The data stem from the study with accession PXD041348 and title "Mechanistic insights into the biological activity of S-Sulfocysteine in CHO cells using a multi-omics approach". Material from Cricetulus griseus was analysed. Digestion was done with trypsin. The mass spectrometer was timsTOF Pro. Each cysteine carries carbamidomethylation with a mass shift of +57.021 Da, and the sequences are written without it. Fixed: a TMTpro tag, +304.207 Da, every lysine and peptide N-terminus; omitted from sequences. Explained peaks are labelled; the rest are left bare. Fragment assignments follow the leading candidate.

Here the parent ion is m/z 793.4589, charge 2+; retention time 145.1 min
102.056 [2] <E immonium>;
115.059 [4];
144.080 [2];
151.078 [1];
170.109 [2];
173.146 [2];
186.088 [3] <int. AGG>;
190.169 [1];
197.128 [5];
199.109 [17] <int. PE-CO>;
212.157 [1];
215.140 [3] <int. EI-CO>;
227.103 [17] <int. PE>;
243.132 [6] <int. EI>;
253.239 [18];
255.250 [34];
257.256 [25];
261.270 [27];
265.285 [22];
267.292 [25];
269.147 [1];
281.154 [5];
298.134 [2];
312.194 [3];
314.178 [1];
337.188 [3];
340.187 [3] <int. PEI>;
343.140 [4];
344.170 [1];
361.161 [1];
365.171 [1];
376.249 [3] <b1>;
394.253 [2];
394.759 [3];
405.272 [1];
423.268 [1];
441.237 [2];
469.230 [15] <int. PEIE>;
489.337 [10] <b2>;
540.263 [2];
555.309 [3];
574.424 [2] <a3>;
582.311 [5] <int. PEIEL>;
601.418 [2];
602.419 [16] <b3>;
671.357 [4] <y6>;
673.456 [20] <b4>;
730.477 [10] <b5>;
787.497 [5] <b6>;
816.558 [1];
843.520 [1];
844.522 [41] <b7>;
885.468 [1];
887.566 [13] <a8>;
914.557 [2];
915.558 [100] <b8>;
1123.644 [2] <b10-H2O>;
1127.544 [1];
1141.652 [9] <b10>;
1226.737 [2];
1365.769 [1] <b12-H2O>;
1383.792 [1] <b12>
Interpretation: ALIAGGGAPEIELA (99%)
PTMs: only the fixed ones | Molecular formula: C65[13C]7H121N15[15N]2O22 | Calculated monoisotopic mass: 1584.9048 Da | Mass error: -1.0 ppm | Share of listed intensity explained: 59% | Cleavages seen: 10 of 13 | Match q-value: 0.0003 | Measured neutral mass: 1584.903 Da | Order not fixed by the main ion series: P9-E10, I11-E12, L13-A14